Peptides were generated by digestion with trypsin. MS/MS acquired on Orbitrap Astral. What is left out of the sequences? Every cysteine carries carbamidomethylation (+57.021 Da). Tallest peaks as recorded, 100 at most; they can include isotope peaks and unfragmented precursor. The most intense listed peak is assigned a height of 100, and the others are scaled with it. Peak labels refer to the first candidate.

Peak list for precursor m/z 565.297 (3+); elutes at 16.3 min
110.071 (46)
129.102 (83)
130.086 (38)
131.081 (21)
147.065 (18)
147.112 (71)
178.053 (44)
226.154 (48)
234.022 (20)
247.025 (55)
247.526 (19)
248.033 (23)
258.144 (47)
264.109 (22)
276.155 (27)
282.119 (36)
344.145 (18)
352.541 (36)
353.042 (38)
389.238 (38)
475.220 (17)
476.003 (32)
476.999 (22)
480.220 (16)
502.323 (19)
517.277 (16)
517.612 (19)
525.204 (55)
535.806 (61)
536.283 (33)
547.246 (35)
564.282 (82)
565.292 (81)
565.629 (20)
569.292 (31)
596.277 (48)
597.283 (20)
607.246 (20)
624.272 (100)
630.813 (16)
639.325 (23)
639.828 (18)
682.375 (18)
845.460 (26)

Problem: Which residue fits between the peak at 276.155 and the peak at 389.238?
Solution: The gap comes to 113.083. The residue that fits is leucine or isoleucine (L/I), residue mass 113.084.

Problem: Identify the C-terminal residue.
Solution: Lysine (K)

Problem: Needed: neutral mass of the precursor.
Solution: That works out to 1692.869 Da: (m/z − 1.00728) × 3.

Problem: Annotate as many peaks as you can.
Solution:
110.071,immonium H
129.102,y1-H2O
130.086,y1-NH3
147.112,y1
226.154,int(PK)
258.144,y2-H2O
264.109,b3-H2O
276.155,y2
282.119,b3
344.145,int(EDV)
389.238,y3
480.220,int(HQDV)
502.323,y4
517.277,y13+++
517.612,y13+++ iso1
525.204,b5
535.806,y9++
536.283,y14+++
547.246,b10++
565.292,precursor+++
565.629,precursor+++ iso1
569.292,int(PKEDV)
596.277,a6
597.283,a6 iso1
607.246,b6-NH3
624.272,b6
682.375,int(PKEDVI)
845.460,y7

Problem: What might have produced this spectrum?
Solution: SGHQDVPKEDVIIEK 99%